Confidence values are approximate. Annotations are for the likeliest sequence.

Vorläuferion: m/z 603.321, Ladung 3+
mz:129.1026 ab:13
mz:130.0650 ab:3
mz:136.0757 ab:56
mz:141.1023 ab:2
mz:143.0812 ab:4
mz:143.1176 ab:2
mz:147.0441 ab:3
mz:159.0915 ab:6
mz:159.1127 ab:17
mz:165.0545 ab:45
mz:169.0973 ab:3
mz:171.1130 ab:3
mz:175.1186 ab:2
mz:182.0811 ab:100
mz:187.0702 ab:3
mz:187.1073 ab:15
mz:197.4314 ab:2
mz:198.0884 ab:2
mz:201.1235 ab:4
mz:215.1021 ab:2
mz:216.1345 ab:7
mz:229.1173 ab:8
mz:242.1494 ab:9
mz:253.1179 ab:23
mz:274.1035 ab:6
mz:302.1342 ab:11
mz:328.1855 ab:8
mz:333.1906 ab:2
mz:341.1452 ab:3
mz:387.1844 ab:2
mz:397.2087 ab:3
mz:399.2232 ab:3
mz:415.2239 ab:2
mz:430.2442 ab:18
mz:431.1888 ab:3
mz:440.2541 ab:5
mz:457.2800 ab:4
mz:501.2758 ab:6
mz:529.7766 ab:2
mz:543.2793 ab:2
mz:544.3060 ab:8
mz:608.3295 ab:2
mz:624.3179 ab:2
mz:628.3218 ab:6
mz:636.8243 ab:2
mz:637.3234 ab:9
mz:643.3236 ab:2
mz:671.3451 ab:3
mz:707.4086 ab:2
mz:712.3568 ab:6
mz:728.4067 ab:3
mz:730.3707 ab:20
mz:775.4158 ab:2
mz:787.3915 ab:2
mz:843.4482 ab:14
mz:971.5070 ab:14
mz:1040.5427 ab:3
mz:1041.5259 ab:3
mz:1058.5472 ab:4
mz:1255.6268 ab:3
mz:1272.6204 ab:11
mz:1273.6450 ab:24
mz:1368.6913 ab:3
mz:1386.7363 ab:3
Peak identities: [(182.08, "y1 +Y"), (253.12, "y2 +A"), (216.13, "b2 +SK"), (457.28, "b4 +LQ"), (544.31, "b5 +S"), (730.37, "b7 +GE"), (843.45, "b8 +L"), (971.51, "b9 +Q"), (1058.55, "b10 +S"), (529.78, "b10²⁺"), (636.82, "b12²⁺ +VD"), (440.25, "b4-NH3"), (712.36, "b7-H2O"), (1040.54, "b10-H2O"), (1041.53, "b10-NH3"), (1255.63, "b12-NH3"), (1368.69, "b13-NH3"), (143.08, "int. AA"), (143.12, "int. VA-CO"), (159.11, "int. SV-CO"), (169.10, "int. SV-H2O"), (171.11, "int. VA"), (187.07, "int. GE"), (187.11, "int. SV"), (201.12, "int. DL-CO"), (215.10, "int. VD"), (229.12, "int. DL"), (242.15, "int. LQ"), (274.10, "int. SGE"), (302.13, "int. SVD"), (328.19, "int. VDL"), (387.18, "int. SGEL"), (399.22, "int. DLVA"), (136.08, "imm(Y)")]
Likeliest peptide: SKLQSGELQSVDLVAAY
Estimated probability: 0.98
Alternatives: none found
Formula: C79H130N20O28
Share of listed intensity explained: 67%
Cleavages seen: 10 of 16
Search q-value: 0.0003
Protein: Amidase domain-containing protein (SMACR_07005, A0A8S8ZT19)
Organism: Sordaria macrospora
Measured neutral mass: 1806.941 Da
Residues whose order the peaks leave open: S1-K2, L3-Q4, G6-E7, V11-D12, L13-A15

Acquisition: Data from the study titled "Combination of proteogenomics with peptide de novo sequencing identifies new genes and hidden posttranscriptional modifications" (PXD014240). The sample derives from Sordaria macrospora. Sample details: strain: R19027 (wild type); genotype: wild type; genome: PRJNA391581; material: mycelium; time: 7 days; medium: BMM liquid medium; method: trypsin digestion, pH 8. Cleavage enzyme: trypsin.